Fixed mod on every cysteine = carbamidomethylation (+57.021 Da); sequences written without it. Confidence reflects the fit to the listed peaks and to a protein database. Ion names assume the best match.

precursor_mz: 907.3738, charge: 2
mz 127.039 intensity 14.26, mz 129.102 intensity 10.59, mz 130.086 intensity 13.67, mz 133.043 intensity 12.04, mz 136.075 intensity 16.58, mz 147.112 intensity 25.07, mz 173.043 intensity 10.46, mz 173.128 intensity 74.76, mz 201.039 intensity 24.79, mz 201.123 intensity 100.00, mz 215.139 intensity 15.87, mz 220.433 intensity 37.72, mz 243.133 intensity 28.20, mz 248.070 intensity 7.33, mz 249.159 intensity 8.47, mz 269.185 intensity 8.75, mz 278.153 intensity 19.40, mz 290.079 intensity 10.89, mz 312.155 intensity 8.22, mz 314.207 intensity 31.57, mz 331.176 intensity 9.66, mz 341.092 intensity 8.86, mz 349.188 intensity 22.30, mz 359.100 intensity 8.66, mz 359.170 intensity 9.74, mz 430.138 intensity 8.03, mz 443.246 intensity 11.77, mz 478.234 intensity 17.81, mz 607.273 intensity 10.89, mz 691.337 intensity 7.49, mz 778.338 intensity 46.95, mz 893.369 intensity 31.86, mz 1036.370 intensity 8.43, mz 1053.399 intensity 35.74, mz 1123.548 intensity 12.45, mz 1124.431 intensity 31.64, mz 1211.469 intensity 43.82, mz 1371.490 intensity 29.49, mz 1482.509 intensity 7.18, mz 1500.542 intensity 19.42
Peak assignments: 147.112 = y1, 278.153 = y2, 349.188 = y3, 478.234 = y4, 607.273 = y5, 778.338 = y7, 893.369 = y8, 1053.399 = y9, 1124.431 = y10, 1211.469 = y11, 1371.490 = y12, 1500.542 = y13, 201.123 = b2, 314.207 = b3, 443.246 = b4, 129.102 = y1-H2O, 130.086 = y1-NH3, 1036.370 = y9-NH3, 1482.509 = y13-H2O, 173.128 = a2, 215.139 = internal-IE-CO, 243.133 = internal-IE, 248.070 = internal-CS, 290.079 = internal-EC, 133.043 = imm C(cam)
Match: SLIECSACDGNEEAMK
Confidence: confident, 99%
Runners-up: n/a
Modifications: only the fixed ones; Calculated mass: 1812.7328 Da; Error: +0.1 ppm; Explained intensity: 77%; Backbone bonds with an ion: 13 of 15; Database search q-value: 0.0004; Observed mass: 1812.733 Da; Specificity: one end was not made by the enzyme

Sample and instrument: Protease used: trypsin. The peptide ions were fragmented by HCD; the mass spectrometer was Q Exactive HF.